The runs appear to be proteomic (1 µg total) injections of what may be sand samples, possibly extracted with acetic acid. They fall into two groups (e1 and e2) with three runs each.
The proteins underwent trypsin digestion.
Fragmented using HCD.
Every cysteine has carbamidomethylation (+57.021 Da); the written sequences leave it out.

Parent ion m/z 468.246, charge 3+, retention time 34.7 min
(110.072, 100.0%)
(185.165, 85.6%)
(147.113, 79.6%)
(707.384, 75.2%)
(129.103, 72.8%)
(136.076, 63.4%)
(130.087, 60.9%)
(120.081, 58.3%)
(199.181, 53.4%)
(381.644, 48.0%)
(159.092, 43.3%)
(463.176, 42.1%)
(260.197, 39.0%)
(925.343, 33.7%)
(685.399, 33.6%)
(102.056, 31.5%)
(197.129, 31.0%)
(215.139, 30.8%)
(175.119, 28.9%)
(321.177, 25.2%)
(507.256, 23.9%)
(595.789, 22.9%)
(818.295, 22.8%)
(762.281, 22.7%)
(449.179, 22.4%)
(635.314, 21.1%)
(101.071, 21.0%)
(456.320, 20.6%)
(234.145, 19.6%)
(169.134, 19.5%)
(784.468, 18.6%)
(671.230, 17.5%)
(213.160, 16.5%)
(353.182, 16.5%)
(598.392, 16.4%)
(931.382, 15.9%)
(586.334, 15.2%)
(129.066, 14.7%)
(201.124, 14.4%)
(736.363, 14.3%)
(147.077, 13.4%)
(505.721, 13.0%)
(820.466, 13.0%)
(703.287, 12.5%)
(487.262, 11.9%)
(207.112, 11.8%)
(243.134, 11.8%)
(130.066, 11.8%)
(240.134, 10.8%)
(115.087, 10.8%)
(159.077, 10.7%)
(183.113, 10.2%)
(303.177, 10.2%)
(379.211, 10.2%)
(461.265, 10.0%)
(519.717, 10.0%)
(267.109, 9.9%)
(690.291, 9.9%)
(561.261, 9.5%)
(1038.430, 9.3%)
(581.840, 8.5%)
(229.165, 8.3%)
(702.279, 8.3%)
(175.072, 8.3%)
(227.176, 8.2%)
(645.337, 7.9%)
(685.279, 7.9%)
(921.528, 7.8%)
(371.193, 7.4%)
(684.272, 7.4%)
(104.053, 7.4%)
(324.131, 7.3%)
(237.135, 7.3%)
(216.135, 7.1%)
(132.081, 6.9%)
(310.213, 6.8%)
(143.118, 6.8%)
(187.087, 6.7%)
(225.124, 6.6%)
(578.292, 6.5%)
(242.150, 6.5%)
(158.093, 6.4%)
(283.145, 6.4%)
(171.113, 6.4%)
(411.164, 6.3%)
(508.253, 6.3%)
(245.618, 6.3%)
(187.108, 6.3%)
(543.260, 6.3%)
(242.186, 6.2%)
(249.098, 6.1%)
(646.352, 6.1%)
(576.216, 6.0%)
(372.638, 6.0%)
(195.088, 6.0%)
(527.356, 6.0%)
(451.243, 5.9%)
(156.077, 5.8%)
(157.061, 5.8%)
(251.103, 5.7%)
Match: LVSSDDHEFIIK
Assignment confidence: high, 90%
Modified residues: none
Bonds covered: 4 of 11
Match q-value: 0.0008
Neutral mass: 1401.716 Da
Order not fixed by the main ion series: L1-V2, S3-D5, D6-I10
Ion assignments:
mz,ion
102.056,imm E
110.072,imm H
120.081,imm F
129.103,y1-H2O
130.087,y1-NH3
147.113,y1
185.165,a2
213.160,b2
242.186,y2-H2O
260.197,y2
451.243,y7²⁺
595.789,y10²⁺
Apparently also in the isolation window: TDHGFSGVAAPVLK/3 at m/z 466.92, with b4 411.164, y4 456.320, y5 527.356, y6 598.392